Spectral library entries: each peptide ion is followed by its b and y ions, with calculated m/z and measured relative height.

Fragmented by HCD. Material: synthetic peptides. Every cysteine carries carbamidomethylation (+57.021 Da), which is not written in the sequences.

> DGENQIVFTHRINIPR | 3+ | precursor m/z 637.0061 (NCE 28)
[173.056, 0.080] <b2>,[175.119, 0.020] <y1>,[272.172, 0.020] <y2>,
[302.098, 0.120] <b3>,[384.746, 0.030] <y6++>,[416.141, 0.090] <b4>,
[453.275, 0.060] <y7++>,[499.299, 0.010] <y4>,[503.799, 0.130] <y8++>,
[544.200, 0.080] <b5>,[577.333, 0.470] <y9++>,[612.383, 0.010] <y5>,
[626.867, 1.000] <y10++>,[657.284, 0.030] <b6>,[683.409, 0.660] <y11++>,
[747.439, 0.280] <y12++>,[804.460, 0.370] <y13++>,[868.981, 0.050] <y14++>

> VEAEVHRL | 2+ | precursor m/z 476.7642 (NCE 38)
[132.102, 0.020] <y1>,[229.118, 0.490] <b2>,[262.669, 0.050] <y4++>,
[288.203, 0.170] <y2>,[300.155, 0.090] <b3>,[327.190, 0.020] <y5++>,
[362.709, 0.040] <y6++>,[425.262, 0.390] <y3>,[429.198, 0.030] <b4>,
[524.330, 0.490] <y4>,[653.373, 0.330] <y5>,[724.410, 1.000] <y6>,
[853.453, 0.470] <y7>

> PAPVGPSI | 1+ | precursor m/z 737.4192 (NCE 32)
[169.097, 0.140] <b2>,[219.134, 0.020] <y2>,[266.150, 0.160] <b3>,
[316.187, 0.190] <y3>,[365.218, 0.150] <b4>,[373.208, 0.370] <y4>,
[422.240, 0.170] <b5>,[472.277, 0.050] <y5>,[519.293, 0.020] <b6>,
[569.329, 1.000] <y6>,[606.325, 0.020] <b7>,[640.366, 0.120] <y7>